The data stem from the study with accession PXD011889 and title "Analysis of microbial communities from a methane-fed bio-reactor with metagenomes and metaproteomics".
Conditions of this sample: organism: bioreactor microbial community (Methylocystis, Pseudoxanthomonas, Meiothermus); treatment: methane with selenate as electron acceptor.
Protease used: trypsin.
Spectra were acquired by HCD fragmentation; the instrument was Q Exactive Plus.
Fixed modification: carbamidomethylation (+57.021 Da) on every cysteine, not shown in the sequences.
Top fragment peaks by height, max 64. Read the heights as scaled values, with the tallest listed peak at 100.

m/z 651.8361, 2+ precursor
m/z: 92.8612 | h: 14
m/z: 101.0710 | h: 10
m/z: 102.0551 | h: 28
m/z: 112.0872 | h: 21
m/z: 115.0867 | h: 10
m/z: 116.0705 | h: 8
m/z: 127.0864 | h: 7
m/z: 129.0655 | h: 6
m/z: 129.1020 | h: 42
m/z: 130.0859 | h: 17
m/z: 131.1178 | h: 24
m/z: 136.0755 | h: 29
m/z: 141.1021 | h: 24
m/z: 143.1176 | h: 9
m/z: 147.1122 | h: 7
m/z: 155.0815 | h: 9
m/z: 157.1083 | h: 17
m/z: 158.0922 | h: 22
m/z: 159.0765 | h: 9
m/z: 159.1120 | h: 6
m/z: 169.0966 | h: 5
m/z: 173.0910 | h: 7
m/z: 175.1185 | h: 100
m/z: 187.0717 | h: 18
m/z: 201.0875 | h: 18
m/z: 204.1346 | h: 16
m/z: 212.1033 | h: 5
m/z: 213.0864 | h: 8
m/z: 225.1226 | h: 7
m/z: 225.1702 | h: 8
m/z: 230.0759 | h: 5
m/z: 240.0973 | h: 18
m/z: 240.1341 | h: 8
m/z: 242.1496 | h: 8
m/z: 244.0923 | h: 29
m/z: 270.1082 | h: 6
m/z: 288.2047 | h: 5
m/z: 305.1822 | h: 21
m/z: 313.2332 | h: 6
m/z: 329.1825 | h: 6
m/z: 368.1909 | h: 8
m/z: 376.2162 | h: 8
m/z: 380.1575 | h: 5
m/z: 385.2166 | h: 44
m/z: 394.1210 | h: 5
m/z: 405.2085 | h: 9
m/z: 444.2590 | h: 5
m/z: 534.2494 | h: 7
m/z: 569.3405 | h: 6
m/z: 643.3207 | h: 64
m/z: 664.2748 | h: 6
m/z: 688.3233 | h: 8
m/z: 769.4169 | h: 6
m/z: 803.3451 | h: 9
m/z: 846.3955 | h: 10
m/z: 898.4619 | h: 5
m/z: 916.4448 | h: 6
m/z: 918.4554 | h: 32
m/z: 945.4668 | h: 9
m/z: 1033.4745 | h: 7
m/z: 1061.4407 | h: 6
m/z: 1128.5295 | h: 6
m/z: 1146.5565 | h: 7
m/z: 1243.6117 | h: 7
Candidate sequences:
- RLDAIAEETER | very high
Molecular formula: C53H91N17O21
Calculated mass: 1301.6575 Da
Precursor error: +0.1 ppm
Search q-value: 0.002
From protein: DNA gyrase subunit B (gyrB_2, A0A9W6GW22)
Protein positions: 649-659
Order taken from the database: A4-I5, A6-E7, T9-E10
Ions assigned: Imm-E 102.06, Imm-R-NH3 112.09, y1-H2O 157.11, y1-NH3 158.09, y1 175.12, b3-NH3 368.19, b3 385.22, y3 405.21, y4 534.25, b5 569.34, p-NH3^2 643.32, b7 769.42, b8 898.46, y8 918.46, y9 1033.47, y10 1146.56